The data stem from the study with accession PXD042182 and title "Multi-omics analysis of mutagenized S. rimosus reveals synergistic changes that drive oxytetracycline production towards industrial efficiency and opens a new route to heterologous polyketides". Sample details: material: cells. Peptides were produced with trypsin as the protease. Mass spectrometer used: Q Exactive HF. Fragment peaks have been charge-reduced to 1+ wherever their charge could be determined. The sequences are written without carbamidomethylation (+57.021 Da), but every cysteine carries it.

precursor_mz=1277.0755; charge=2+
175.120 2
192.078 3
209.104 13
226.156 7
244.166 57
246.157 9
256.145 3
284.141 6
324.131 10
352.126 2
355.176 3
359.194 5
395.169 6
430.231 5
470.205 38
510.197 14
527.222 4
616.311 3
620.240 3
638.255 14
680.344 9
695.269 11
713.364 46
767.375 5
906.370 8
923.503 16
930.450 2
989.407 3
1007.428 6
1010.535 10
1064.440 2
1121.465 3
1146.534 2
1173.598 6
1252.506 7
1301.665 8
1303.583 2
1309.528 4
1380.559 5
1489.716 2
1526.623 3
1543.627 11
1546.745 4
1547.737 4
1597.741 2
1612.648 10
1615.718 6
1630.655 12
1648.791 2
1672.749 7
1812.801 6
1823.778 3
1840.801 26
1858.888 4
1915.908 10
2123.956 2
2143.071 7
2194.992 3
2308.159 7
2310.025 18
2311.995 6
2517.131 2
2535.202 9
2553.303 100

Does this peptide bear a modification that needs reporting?
Nope.

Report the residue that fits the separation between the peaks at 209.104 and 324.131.
The residue mass of aspartate (D) is 115.027, which matches the gap of 115.027.

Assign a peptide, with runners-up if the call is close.
AHDADQGPNTGGMGAYSPLPWADPK (near certain, 99%)

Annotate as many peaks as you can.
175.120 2 ?
192.078 3 ?
209.104 13 b_2
226.156 7 y_2-H2O
244.166 57 y_2
246.157 9 ?
256.145 3 PW-CO internal
284.141 6 PW internal
324.131 10 b_3
352.126 2 ?
355.176 3 PWA internal
359.194 5 y_3
395.169 6 b_4
430.231 5 y_4
470.205 38 PWAD internal
510.197 14 b_5
527.222 4 ?
616.311 3 y_5
620.240 3 b_6-H2O
638.255 14 b_6
680.344 9 PLPWAD internal
695.269 11 ?
713.364 46 y_6
767.375 5 ?
906.370 8 b_9
923.503 16 y_8
930.450 2 ?
989.407 3 b_10-H2O
1007.428 6 b_10
1010.535 10 y_9
1064.440 2 b_11
1121.465 3 b_12
1146.534 2 ?
1173.598 6 y_10
1252.506 7 b_13
1301.665 8 y_12
1303.583 2 ?
1309.528 4 b_14
1380.559 5 b_15
1489.716 2 y_14
1526.623 3 ?
1543.627 11 b_16
1546.745 4 y_15
1547.737 4 y_15 iso1
1597.741 2 ?
1612.648 10 b_17-H2O
1615.718 6 ?
1630.655 12 b_17
1648.791 2 ?
1672.749 7 ?
1812.801 6 a_19
1823.778 3 b_19-NH3
1840.801 26 b_19
1858.888 4 y_18
1915.908 10 y_19
2123.956 2 ?
2143.071 7 ?
2194.992 3 ?
2308.159 7 ?
2310.025 18 ?
2311.995 6 ?
2517.131 2 ?
2535.202 9 ?
2553.303 100 ?

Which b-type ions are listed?
b2, b3, b4, b5, b6, b9, b10, b11, b12, b13, b14, b15, b16, b17 and b19.